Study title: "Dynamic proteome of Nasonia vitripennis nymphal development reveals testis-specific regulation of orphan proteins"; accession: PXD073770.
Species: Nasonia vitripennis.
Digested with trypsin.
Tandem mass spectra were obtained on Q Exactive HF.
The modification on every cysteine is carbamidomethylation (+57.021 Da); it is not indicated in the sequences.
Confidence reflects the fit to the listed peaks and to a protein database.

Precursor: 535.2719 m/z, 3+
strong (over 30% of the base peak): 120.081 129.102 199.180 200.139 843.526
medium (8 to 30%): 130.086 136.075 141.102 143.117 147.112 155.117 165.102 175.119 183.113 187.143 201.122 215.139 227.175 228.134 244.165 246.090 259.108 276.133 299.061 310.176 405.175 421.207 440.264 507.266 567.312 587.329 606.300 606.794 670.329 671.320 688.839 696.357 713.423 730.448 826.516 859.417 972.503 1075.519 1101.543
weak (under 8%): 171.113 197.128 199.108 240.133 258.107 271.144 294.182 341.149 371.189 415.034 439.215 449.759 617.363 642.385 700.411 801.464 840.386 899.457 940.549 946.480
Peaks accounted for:
147.11 y1 +K
310.18 y2 +Y
439.22 y3 +E
567.31 y4 +K
696.36 y5 +E
859.42 y6 +Y
972.50 y7 +I
1101.54 y8 +E
688.84 y10++ +FQ
228.13 b2 +NI
129.10 y1-H2O
130.09 y1-NH3
421.21 y3-H2O
606.30 y9-H2O++
606.79 y9-NH3++
200.14 a2
258.11 int. QE
276.13 int. FQ
371.19 int. QEI
405.18 int. FQE
120.08 imm F
136.08 imm Y
Match: NIFQEIYEKEYK (prob. 0.99)
Mods: none; Formula: C75H110N16O23; Monoisotopic mass: 1602.7930 Da; Matched intensity: 52%; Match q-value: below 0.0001; Source protein: Isocitrate dehydrogenase [NADP] (A0A7M7GAJ9); Protein positions: 293-304; Taxon: Nasonia vitripennis; Order not fixed by the main ion series: N1-I2, F3-Q4